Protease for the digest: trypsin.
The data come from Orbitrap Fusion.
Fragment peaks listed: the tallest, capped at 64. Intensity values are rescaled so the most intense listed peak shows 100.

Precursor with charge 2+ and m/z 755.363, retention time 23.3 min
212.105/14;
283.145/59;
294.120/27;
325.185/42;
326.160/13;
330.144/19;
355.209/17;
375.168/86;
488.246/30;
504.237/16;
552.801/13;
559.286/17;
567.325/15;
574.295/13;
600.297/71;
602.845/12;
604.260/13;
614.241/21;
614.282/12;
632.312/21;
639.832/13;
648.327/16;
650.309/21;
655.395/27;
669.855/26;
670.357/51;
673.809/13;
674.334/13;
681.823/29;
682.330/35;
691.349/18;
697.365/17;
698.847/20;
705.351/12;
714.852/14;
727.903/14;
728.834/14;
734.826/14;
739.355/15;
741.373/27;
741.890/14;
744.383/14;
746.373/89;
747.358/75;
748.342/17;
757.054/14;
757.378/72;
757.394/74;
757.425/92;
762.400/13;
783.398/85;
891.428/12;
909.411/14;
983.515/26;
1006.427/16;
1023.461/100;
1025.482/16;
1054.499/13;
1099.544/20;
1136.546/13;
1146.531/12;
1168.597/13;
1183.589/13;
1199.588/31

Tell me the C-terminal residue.
Arginine [R].

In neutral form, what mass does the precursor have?
M = (m/z − 1.00728) × 2 = 1508.711 Da.

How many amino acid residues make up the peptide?
Residue count: 12.

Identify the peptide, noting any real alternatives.
  FYTDSISETYKR (confidence 99%)

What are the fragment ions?
a2 (283.145), y4 (567.325), y10(2+) (600.297), b5 (614.241), y11(2+) (681.823), y11(2+) 13C (682.330), y6 (783.398), y8 (983.515), y10 (1199.588)

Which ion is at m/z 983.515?
m/z 983.515 corresponds to y8, i.e. the last 8 residues (SISETYKR), charge 1+.

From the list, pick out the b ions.
b5.

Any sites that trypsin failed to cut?
Missed sites: 1, after K11.

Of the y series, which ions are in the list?
y4, y6, y8, y10 and y11.